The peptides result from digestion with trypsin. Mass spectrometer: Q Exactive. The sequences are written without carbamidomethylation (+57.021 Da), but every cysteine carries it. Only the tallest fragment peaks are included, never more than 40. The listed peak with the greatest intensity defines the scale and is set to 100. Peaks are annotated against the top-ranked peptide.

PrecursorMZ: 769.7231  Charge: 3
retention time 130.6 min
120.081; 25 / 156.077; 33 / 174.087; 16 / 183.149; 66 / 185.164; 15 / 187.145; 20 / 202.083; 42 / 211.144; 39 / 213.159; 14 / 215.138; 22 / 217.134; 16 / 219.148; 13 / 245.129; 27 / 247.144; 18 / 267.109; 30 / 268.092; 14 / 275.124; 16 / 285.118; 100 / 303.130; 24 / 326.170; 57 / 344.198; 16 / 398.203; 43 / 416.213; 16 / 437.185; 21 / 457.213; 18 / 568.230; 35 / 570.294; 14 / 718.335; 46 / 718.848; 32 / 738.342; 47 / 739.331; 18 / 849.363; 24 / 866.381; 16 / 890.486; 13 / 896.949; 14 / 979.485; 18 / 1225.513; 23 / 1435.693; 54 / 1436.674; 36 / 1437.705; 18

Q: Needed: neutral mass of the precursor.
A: 2306.147 Da, calculated as (m/z − 1.00728) × 3.

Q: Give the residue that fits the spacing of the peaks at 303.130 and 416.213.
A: The observed gap, 113.083, agrees with the residue mass of leucine or isoleucine (L/I), 113.084.

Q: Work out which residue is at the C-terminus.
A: Histidine, H.

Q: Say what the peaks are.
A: 120.08 = Imm-F, 156.08 = y1, 174.09 = a2, 183.15 = internal-PL-CO, 185.16 = internal-IV-CO, 187.15 = internal-TI-CO, 202.08 = b2, 211.14 = internal-PL, 213.16 = internal-IV, 215.14 = internal-TI, 217.13 = internal-FP-CO, 219.15 = internal-VF-CO, 245.13 = internal-FP, 247.14 = internal-VF, 275.12 = y2-H2O, 285.12 = b3-H2O, 303.13 = b3, 326.17 = internal-PID, 344.20 = internal-VFP, 398.20 = b4-H2O, 416.21 = b4, 437.19 = y4, 457.21 = internal-PIDM, 568.23 = y5, 570.29 = internal-PIDML, 718.34 = y13^2, 738.34 = y7, 849.36 = y8-NH3, 866.38 = y8, 896.95 = y16^2, 979.49 = y9, 1435.69 = y13

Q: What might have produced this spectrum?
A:
#1 NSTIVFPLPIDMLQGIMGSHH - confident, 99%

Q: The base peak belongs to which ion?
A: The ion b3-H2O accounts for m/z 285.118: the first 3 residues (NST), charge 1+ after loss of water.

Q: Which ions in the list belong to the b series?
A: b2, b3 and b4.

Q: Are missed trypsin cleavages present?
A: It has none.

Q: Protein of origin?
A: RCG45489, isoform CRA_a (Stom, F7EZ18), residues 264 to 284.